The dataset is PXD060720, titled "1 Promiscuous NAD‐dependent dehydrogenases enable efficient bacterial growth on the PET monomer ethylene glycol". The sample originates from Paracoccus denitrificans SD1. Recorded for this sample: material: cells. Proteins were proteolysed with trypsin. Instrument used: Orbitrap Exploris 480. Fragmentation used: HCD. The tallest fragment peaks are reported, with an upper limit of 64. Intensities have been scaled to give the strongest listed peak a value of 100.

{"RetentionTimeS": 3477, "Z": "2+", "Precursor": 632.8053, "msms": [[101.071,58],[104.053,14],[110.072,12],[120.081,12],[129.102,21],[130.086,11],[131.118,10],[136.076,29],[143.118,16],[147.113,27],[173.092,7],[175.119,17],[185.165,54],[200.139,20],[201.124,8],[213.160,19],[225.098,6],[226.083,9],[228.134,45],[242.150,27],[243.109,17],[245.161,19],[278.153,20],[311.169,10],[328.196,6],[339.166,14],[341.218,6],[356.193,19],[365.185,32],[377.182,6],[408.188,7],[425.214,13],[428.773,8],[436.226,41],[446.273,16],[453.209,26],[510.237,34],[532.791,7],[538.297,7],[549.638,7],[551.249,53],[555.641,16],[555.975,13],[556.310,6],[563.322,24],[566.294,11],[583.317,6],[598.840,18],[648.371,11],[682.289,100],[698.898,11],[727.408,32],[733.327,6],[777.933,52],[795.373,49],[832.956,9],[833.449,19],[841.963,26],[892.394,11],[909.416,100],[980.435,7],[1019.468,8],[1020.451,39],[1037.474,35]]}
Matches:
1. GGIQNLMDASMK [very high]
Modified residues: none
Calculated mass: 1263.5951 Da
Precursor mass error: +0.7 ppm
Share of listed intensity explained: 60%
Organism: Paracoccus denitrificans
Observed mass: 1263.596 Da
Ions assigned: 682.289 (y6), 909.416 (y8), 101.071 (immonium Q), 551.249 (y5), 795.373 (y7), 228.134 (b3), 436.226 (y4), 1020.451 (y9-NH3), 1037.474 (y9), 510.237 (y9-H2O 2+), 365.185 (y3), 147.113 (y1), 242.150 (IQ internal), 453.209 (b5-NH3), 129.102 (y1-H2O), 278.153 (y2), 200.139 (a3), 356.193 (b4), 243.109 (QN internal), 339.166 (b4-NH3), 104.053 (immonium M), 892.394 (y8-NH3), 130.086 (y1-NH3), 566.294 (b6-NH3), 1019.468 (y9-H2O), 583.317 (b6), 328.196 (a4)